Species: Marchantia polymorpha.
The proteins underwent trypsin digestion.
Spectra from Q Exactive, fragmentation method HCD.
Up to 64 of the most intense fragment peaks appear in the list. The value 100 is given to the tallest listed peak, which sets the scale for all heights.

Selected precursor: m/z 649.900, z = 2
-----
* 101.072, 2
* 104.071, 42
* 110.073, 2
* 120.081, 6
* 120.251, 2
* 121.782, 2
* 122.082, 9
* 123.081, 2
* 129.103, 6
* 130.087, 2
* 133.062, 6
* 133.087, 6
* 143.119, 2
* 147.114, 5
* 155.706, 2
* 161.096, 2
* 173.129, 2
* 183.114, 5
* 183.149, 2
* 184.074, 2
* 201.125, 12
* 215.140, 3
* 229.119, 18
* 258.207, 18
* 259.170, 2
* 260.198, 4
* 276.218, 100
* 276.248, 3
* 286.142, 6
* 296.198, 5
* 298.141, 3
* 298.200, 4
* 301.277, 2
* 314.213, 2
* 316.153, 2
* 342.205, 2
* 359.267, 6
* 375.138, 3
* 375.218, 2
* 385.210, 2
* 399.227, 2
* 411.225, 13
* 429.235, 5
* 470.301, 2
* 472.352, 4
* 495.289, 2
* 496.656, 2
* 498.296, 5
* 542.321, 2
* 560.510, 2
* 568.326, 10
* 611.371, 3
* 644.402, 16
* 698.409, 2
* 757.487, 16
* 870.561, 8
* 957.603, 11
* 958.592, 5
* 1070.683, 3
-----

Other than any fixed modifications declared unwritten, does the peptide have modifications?
No, there is none to report.

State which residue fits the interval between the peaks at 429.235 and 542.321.
The peaks are 113.086 apart, matching leucine or isoleucine (L/I) with residue mass 113.084.

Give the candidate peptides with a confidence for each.
LDLSILGDIVLK
How sure: firm

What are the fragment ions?
ion	m/z
y1-H2O	129.103
y1-NH3	130.087
y1	147.114
a2	201.125
b2	229.119
y2	260.198
int. LGD	286.142
int. DLS-H2O	298.141
a3	314.213
int. DLS	316.153
b3	342.205
y3	359.267
int. GDIV	385.210
int. ILGD	399.227
b4-H2O	411.225
b4	429.235
y9-H2O^2+	470.301
y4	472.352
b5	542.321
y6	644.402
y7	757.487
y9	957.603
y10	1070.683

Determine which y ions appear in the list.
y1, y2, y3, y4, y6, y7, y9 and y10.